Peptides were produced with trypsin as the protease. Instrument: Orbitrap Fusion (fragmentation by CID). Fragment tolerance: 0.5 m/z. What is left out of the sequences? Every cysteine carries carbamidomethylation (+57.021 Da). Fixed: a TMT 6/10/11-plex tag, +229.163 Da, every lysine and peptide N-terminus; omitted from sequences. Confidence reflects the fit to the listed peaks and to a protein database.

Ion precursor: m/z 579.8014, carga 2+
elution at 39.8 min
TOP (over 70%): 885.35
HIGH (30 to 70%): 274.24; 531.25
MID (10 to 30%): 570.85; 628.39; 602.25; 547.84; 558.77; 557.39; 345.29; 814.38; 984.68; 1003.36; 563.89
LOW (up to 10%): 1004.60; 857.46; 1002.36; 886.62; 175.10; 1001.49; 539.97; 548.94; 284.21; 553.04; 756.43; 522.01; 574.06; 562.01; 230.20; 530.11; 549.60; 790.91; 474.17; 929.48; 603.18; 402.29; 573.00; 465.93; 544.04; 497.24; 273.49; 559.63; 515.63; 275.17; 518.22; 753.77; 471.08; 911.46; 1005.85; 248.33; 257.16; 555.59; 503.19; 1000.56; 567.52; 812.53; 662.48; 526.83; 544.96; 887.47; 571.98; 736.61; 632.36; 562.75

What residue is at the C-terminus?
Arginine, i.e. R.

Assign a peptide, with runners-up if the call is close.
1) DGEAPGEVR: 99%

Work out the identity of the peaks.
- b7, 885.35
- y2, 274.24
- b3, 531.25
- parent-H2O^2, 570.85
- y6, 628.39
- b4, 602.25
- y5, 557.39
- b1, 345.29
- y8, 814.38
- b8, 984.68
- a7, 857.46
- y1, 175.10
- b6, 756.43
- b4 M+1, 603.18
- b2, 402.29
- y2-NH3, 257.16
- a3, 503.19